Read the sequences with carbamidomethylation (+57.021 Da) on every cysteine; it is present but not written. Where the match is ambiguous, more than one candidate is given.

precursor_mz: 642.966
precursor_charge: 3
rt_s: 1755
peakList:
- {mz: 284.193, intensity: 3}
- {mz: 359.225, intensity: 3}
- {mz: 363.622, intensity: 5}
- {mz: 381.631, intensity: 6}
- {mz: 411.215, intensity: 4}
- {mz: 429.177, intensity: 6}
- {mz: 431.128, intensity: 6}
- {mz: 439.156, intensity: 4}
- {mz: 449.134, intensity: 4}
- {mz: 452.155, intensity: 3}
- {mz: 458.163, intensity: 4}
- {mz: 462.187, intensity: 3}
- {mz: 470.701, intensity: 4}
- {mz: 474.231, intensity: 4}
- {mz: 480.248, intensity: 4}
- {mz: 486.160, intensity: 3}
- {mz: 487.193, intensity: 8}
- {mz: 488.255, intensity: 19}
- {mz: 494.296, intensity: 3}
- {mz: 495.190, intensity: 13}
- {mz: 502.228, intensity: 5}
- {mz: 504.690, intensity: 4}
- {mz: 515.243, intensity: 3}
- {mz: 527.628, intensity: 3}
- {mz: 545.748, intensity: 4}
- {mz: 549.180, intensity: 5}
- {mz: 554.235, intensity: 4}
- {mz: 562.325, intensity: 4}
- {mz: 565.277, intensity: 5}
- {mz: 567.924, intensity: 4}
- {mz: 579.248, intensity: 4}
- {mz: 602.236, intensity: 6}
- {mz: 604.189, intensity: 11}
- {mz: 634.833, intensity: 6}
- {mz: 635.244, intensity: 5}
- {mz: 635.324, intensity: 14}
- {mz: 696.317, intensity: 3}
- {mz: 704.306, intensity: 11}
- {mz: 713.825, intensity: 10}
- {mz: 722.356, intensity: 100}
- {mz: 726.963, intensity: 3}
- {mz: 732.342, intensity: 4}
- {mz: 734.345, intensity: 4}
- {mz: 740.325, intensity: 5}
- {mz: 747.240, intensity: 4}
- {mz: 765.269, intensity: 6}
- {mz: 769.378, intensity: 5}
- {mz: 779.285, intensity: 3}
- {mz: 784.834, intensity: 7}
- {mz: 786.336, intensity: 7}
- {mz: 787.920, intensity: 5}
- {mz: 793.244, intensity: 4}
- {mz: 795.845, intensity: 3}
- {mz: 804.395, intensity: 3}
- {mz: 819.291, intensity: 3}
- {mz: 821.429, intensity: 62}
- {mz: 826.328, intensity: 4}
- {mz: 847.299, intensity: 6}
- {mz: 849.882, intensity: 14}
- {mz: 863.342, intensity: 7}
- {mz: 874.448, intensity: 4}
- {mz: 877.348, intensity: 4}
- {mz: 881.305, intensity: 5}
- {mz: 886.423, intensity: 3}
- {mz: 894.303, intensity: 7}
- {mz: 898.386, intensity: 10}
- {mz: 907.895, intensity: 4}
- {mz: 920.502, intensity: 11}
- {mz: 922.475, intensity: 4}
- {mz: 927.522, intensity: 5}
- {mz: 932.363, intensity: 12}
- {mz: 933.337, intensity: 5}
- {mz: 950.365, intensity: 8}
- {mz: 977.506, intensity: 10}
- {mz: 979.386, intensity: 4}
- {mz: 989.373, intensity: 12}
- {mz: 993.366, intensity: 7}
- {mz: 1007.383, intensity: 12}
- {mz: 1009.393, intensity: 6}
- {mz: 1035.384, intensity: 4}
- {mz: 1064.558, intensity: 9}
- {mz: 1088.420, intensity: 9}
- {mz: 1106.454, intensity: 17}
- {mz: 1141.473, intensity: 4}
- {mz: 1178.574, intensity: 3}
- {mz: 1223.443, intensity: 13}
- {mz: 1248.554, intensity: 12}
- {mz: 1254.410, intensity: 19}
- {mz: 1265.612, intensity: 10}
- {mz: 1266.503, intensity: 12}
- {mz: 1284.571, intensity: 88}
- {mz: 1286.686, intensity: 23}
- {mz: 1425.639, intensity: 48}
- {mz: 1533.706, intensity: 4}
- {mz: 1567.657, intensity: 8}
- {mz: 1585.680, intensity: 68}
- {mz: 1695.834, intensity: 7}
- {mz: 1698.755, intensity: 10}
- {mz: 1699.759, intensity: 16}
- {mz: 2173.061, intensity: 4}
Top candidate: LDICCSNSGVVSFGHFK
Match confidence: 99%
Chemical formula: C83H127N23O26S2 | Intensity explained: 52% | Bond coverage: 12 of 16 | Source protein: Uncharacterized protein (PDIGIT_LOCUS11645, A0A9W4UPB7) | Location: 94-110 | Taxon: Periconia digitata | Precursor neutral mass: 1925.876 Da
Fragment matches: y7++ = 411.215, a4 = 474.231, y9-H2O++ = 480.248, y4 = 488.255, b4 = 502.228, y5 = 635.324, y6 = 722.356, y14-NH3++ = 784.834, y7-NH3 = 804.395, y7 = 821.429, y15++ = 849.882, b7 = 863.342, y16-H2O++ = 898.386, y8 = 920.502, b8-H2O = 932.363, b8-NH3 = 933.337, b8 = 950.365, y9 = 977.506, a9 = 979.386, b9-H2O = 989.373, b9 = 1007.383, y10 = 1064.558, b10-H2O = 1088.420, b10 = 1106.454, y11 = 1178.574, y12 = 1265.612, y13 = 1425.639, y14-H2O = 1567.657, y14 = 1585.680, y15 = 1698.755, y15 M+1 = 1699.759

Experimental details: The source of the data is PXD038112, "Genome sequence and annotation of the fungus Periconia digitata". Taxon: Periconia digitata. Sample conditions: strain: Y3 (CNCM I-4278); material: mycelium. Protease: trypsin. Mass spectrometer used: timsTOF Pro.